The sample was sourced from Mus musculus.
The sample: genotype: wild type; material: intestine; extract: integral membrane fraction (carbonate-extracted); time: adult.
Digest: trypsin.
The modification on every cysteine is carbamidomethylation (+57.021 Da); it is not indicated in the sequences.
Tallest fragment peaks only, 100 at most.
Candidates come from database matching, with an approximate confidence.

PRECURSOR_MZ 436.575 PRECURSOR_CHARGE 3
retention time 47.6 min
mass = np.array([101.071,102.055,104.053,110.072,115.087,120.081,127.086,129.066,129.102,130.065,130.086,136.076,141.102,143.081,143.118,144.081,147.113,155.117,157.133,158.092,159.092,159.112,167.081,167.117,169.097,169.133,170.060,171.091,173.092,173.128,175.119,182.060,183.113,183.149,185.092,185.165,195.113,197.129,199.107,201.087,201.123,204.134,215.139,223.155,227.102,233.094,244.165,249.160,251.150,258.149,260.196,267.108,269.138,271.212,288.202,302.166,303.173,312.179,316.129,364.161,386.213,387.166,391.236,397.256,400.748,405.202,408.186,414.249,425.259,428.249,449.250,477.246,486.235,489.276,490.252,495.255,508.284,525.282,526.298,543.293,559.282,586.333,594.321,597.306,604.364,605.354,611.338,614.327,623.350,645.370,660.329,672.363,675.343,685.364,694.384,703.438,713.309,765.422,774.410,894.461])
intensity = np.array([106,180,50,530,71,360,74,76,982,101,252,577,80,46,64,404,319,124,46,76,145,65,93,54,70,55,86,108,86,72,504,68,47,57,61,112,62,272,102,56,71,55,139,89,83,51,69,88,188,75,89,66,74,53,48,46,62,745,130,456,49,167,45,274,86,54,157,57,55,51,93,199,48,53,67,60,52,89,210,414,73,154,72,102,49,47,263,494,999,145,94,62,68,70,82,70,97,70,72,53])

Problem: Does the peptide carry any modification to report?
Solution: No, none to report.

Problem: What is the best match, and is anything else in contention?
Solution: KVWEAAPEHIK
Certainty: confident, 99%
Alternative assignments: n/a

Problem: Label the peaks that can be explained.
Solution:
102.055: imm. E
110.072: imm. H
129.102: y1-H2O
130.086: y1-NH3
147.113: y1
159.092: imm. W
260.196: y2
303.173: y5-H2O^2
312.179: y5^2
364.161: internal PEH
387.166: internal WEA
397.256: y3
414.249: b3
477.246: internal PEHI
486.235: internal VWEA
508.284: y4-H2O
525.282: b4-H2O
526.298: y4
543.293: b4
586.333: a5
597.306: b5-NH3
614.327: b5
623.350: y5
685.364: b6
694.384: y6
765.422: y7
894.461: y8